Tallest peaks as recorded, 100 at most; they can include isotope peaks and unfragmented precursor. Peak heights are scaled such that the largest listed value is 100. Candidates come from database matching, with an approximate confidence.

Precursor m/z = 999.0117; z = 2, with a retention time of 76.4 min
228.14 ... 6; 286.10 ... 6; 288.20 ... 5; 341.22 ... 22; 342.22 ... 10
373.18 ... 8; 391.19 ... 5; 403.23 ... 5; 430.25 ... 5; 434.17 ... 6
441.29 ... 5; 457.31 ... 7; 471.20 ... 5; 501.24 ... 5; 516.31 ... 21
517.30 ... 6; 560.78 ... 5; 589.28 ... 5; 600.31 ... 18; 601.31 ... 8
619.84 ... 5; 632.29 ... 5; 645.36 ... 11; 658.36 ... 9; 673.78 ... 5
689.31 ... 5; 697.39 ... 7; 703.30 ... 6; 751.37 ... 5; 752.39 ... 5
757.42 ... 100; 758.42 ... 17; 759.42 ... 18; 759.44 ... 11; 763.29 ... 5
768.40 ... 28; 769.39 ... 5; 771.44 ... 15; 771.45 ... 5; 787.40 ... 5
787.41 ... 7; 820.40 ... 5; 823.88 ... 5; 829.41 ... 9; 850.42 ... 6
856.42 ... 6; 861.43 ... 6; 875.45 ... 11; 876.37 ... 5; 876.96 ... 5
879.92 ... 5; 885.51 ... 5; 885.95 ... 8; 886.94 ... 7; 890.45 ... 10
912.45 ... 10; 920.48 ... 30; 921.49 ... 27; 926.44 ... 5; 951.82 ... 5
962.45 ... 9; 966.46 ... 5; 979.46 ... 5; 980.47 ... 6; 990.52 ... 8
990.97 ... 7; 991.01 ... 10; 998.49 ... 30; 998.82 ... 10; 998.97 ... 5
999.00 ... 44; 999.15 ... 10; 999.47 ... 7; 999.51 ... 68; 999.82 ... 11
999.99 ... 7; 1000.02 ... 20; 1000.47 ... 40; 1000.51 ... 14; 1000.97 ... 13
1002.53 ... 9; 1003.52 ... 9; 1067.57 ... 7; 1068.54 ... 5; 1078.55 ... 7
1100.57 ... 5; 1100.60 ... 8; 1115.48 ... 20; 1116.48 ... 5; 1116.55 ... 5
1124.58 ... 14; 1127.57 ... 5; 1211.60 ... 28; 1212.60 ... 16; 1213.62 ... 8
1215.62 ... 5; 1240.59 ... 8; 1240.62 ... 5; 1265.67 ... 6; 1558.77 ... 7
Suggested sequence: NLLVC(+57.02)SVSGFYPGSIEVR (0.99)
Modified residues: carbamidomethylation on C5
Calculated mass: 1996.0088 Da
Precursor mass error: +0.0 ppm
Intensity explained: 49%
Bonds covered: 10 of 17
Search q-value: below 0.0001
Neutral mass: 1996.009 Da
Interpreted peaks:
228.14: b2+
341.22: b3+
342.22: b3+ isotope
403.23: y3+
434.17: internal-C(+57.02)SVS
516.31: y4+
600.31: b5+
601.31: b5+ isotope
757.42: y7+
758.42: y7+ isotope
768.40: b7-H2O+
769.39: b7-NH3+
820.40: y15-NH3++
856.42: b8-NH3+
912.45: b9-H2O+
920.48: y8+
921.49: y8+ isotope
999.00: p++
999.51: p++ isotope
1000.02: p++ 2nd isotope
1000.51: p++ 3rd isotope
1067.57: y9+
1124.58: y10+
1211.60: y11+
1212.60: a11+
1213.62: a11+ isotope
1240.59: b11+

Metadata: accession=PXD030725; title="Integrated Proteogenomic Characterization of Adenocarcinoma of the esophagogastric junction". Source species: Homo sapiens. The digesting enzyme was trypsin. Instrument = autoflex.